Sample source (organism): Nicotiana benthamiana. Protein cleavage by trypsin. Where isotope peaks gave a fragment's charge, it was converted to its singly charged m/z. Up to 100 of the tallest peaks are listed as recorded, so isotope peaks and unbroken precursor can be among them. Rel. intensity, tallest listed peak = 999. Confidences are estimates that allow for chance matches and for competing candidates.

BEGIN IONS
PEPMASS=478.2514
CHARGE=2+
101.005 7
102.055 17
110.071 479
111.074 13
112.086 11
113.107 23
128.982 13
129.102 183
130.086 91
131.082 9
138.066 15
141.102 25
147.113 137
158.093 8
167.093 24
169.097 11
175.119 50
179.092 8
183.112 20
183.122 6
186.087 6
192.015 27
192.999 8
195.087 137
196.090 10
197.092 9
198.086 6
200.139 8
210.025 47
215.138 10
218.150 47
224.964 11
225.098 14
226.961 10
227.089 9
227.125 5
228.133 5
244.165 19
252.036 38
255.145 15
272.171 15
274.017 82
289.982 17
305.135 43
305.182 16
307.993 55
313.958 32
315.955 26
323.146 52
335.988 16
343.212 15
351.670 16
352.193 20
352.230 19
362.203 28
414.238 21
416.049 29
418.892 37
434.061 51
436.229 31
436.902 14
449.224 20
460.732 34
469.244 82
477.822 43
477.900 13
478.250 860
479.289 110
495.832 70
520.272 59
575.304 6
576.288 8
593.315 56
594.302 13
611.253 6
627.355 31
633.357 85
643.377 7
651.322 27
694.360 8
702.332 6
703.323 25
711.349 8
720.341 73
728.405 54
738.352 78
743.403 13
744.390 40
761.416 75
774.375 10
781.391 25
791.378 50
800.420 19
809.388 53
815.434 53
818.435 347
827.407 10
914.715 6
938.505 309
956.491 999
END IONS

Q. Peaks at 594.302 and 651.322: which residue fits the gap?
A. The observed gap, 57.020, agrees with the residue mass of glycine (G), 57.021.

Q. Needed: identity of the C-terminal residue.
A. That is lysine (K).

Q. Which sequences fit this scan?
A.
* HGQLGTGSAK, probability 99%

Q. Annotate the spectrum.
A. {"110.071": "Imm-H", "111.074": "Imm-H 13C", "129.102": "y1-H2O", "130.086": "y1-NH3", "147.113": "y1", "158.093": "internal GQ-CO", "167.093": "a2", "186.087": "internal GQ", "195.087": "b2", "196.090": "b2 13C", "200.139": "y2-H2O", "218.150": "y2", "305.135": "b3-H2O", "305.182": "y3", "323.146": "b3", "362.203": "y4", "436.229": "b4", "469.244": "p-H2O²⁺", "478.250": "p²⁺", "520.272": "y6", "576.288": "b6-H2O", "594.302": "b6", "633.357": "y7", "651.322": "b7", "720.341": "b8-H2O", "738.352": "b8", "743.403": "y8-H2O", "744.390": "y8-NH3", "761.416": "y8", "781.391": "a9", "791.378": "b9-H2O", "800.420": "y9-H2O", "809.388": "b9", "818.435": "y9"}

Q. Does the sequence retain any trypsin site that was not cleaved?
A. No, none.